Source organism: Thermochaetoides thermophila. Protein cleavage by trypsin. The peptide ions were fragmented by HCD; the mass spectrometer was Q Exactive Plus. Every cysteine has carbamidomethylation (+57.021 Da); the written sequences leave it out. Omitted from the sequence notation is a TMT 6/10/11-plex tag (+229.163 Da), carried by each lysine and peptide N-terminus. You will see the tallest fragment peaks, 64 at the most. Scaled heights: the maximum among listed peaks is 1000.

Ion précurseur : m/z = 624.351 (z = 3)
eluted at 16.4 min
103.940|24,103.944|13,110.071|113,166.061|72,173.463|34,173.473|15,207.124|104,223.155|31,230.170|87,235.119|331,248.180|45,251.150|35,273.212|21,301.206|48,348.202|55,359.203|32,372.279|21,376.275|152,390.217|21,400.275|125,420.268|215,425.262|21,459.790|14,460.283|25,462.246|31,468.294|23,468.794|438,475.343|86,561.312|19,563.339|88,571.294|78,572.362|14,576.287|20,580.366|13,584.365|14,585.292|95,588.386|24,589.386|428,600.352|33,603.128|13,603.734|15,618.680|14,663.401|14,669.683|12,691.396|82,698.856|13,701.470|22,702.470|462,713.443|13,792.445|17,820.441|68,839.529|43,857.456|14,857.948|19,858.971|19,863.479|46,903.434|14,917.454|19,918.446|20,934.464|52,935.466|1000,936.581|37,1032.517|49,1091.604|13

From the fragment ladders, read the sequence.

From precursor m/z 624.351 and charge 3+, the neutral mass comes to 1870.031 Da.

y series, read from the C-terminus, starting from water plus a proton (19.018):
y1 376.275: +357.257 = K(+229.16)
y2 475.343: +99.068 = V
y3 589.386: +114.043 = N
y4 702.470: +113.084 = L/I
y5 839.529: +137.059 = H
y6 936.581: +97.052 = P
Remainder from the last y ion to MH+: 934.46 = an unassigned stretch

Reading the b ions from the N-terminus, with a proton (1.007) as the start:
b1 301.206: +300.199 = A with the terminal +229.16
b2 400.275: +99.069 = V
b3 563.339: +163.064 = Y
b4 691.396: +128.057 = Q
b5 820.441: +129.045 = E
b6 935.466: +115.025 = D
b7 1032.517: +97.051 = P

Assigned peptide AVYQEDPHINVK, theoretical mass 1870.035 Da. The mass differences alone cannot distinguish L from I.

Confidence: 99%
What each peak is: immonium H = 110.071; int PH-CO = 207.124; int HI-CO = 223.155; whole tag = 230.170; int PH = 235.119; int HI = 251.150; a1 = 273.212; b1 = 301.206; int PHI = 348.202; a2 = 372.279; y1 = 376.275; b2 = 400.275; y5^2 = 420.268; y6-NH3^2 = 460.283; int PHIN = 462.246; y6^2 = 468.794; y2 = 475.343; int PHINV = 561.312; b3 = 563.339; y3-NH3 = 572.362; b8-H2O^2 = 576.287; b8^2 = 585.292; y3 = 589.386; p-NH3^3 = 618.680; a4 = 663.401; b4 = 691.396; b10^2 = 698.856; y4 = 702.470; a5 = 792.445; b5 = 820.441; y5 = 839.529; b6-H2O = 917.454; b6-NH3 = 918.446; b6 = 935.466; y6 = 936.581; b7 = 1032.517